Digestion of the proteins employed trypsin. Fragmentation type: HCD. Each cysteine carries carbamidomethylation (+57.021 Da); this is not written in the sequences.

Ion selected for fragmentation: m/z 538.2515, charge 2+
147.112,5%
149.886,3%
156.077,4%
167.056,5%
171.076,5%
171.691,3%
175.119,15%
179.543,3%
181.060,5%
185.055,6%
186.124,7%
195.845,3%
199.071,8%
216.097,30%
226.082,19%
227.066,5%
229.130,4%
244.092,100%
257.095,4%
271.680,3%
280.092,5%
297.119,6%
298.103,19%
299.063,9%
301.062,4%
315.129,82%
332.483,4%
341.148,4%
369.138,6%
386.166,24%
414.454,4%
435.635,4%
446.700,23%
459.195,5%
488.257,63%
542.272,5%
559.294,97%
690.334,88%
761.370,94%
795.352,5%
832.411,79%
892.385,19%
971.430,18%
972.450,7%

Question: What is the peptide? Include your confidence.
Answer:
1) NEAAMAGGGAAR 99%

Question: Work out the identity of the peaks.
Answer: 175.119: y1+, 216.097: a2+, 226.082: b2-H2O+, 227.066: b2-NH3+, 229.130: y2-NH3+, 244.092: b2+, 297.119: b3-H2O+, 298.103: b3-NH3+, 315.129: b3+, 369.138: b4-NH3+, 386.166: b4+, 488.257: y6+, 542.272: y7-NH3+, 559.294: y7+, 690.334: y8+, 761.370: y9+, 832.411: y10+

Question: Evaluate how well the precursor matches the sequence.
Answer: Against the calculated m/z of 538.2511, the error is +0.7 ppm.